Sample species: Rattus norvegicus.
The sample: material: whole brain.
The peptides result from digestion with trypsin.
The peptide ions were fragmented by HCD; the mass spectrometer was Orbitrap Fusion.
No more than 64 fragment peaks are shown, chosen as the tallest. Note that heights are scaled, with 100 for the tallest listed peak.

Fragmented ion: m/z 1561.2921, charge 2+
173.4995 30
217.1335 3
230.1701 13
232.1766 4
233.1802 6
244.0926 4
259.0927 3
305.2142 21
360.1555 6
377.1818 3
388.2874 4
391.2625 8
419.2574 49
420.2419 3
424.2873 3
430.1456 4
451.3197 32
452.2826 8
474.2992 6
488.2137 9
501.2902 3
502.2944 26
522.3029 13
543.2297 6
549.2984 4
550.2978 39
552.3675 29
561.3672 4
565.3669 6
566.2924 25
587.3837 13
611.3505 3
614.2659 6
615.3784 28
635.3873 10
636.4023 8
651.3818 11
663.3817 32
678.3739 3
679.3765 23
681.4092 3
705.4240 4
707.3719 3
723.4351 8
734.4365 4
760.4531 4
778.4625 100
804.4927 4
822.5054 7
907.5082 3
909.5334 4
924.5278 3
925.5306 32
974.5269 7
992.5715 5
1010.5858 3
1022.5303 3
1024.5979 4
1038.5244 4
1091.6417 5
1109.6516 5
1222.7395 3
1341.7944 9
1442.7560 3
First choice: (+304.21)-NMIPFDQM(+15.99)TIDDLNEVFPETK(+304.21) (95%)
Formula: C126[13C]14H219N27[15N]4O44S2; Calculated monoisotopic mass: 3120.5645 Da; Error: +1.7 ppm; Matched intensity: 54%; Bond coverage: 11 of 20; Source protein: ATP synthase peripheral stalk subunit d, mitochondrial (Atp5pd, P31399); Location: 124-144; Organism: Rattus norvegicus
Marked peaks: 451.32 = y1, 552.37 = y2, 681.41 = y3, 778.46 = y4, 925.53 = y5, 1024.60 = y6, 419.26 = b1, 550.30 = b2, 663.38 = b3, 907.51 = b5, 1022.53 = b6, 760.45 = y4-H2O, 391.26 = a1, 522.30 = a2, 635.39 = a3, 244.09 = int(DQ), 360.16 = int(PFD), 488.21 = int(PFDQ), 305.21 = cleaved tag